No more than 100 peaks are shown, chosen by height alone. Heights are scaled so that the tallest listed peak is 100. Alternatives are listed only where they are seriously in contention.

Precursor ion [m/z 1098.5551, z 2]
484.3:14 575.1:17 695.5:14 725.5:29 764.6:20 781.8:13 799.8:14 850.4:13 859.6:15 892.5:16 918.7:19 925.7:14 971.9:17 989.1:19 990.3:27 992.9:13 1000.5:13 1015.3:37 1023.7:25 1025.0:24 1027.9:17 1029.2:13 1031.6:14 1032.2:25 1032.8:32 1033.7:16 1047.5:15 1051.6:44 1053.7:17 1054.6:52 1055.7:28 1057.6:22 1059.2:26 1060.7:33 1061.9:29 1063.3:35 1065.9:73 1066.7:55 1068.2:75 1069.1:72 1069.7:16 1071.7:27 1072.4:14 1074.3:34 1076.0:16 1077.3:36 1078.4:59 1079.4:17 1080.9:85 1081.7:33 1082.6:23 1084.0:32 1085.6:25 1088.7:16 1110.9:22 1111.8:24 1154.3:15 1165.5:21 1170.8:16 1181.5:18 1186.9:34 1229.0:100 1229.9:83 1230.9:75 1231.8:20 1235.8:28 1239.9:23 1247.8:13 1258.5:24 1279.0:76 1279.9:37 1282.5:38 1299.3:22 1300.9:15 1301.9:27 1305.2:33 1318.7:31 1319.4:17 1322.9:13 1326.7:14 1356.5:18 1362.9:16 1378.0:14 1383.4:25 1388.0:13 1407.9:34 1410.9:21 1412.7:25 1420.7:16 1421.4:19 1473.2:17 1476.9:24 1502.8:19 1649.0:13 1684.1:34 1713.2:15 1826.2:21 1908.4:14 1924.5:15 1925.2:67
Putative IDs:
1. AQDVVEM[+15.9949]EPASQNSPLLVPR	99%
Bonds covered: 12 of 19; Measured neutral mass: 2195.096 Da; Residues the ladder does not order: Q2-V5, E6-M7, P9-A10, P15-L16, P19-R20
Peak annotations: y7+ at 781.8; y9+ at 1023.7; y10+ at 1110.9; y12+ at 1279.0; y13+ at 1407.9; y15+ at 1684.1; y19++ at 1063.3; b8+ at 918.7; b12+ at 1301.9; b14+ at 1502.8; b16+ at 1713.2; b17+ at 1826.2; b18+ at 1925.2; y7-NH3+ at 764.6; b10-NH3+ at 1069.7; y12+ isotope at 1279.9

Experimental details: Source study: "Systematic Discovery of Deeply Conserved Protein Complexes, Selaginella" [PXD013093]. Sampled organism(s): Selaginella moellendorffii. Sample conditions: run type: fraction series; material: green tissue; extract: native protein extract, size exclusion chromatography; fraction: SEC fraction 05. Protein digestion was performed with trypsin. Run on Orbitrap Fusion Lumos. Fragment masses are of low resolution, good to about 0.5 m/z.